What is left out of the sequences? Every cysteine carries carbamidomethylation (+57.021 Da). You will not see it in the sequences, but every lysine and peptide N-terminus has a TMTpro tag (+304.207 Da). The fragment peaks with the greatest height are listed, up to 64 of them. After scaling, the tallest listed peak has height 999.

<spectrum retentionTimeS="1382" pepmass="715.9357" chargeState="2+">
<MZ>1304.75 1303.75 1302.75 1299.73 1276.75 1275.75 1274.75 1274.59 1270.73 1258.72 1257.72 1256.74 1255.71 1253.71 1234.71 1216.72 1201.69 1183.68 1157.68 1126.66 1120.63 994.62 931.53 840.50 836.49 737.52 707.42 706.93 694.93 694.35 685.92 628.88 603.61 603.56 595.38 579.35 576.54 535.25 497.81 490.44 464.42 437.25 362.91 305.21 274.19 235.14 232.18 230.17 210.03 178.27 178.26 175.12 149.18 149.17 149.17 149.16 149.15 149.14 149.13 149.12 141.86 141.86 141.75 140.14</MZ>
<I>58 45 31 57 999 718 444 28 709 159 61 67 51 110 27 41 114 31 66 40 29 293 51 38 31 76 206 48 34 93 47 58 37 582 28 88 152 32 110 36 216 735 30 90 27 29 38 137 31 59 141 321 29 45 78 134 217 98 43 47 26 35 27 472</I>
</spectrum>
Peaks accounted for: 175.12 = y1 +R, 274.19 = y2 +V, 437.25 = y3 +Y, 694.35 = y6 +AAD, 737.52 = b1 +K, 994.62 = b4 +AAD, 497.81 = b4^2, 1157.68 = b5 +Y, 579.35 = b5^2, 628.88 = b6^2 +V, 535.25 = y4-17, 706.93 = parent-18^2, 707.42 = parent-17^2, 305.21 = intact tag
Putative peptide: KAADYVR
Est. probability: 90%
Mods: only the fixed ones | Share of listed intensity explained: 25% | Bond coverage: 4 of 6 | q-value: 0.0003 | Protein match: Mitochondrial pyruvate carrier 1 (Mpc1, P63030) | Location: 8-14 | Neutral mass: 1429.857 Da | Order taken from the database: A2-D4

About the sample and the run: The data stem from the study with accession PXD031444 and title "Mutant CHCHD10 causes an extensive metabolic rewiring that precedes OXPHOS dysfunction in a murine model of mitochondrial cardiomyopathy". Derived from Mus musculus. Enzyme: trypsin. The mass spectrometer used was Orbitrap Fusion Lumos, with HCD as the fragmentation method.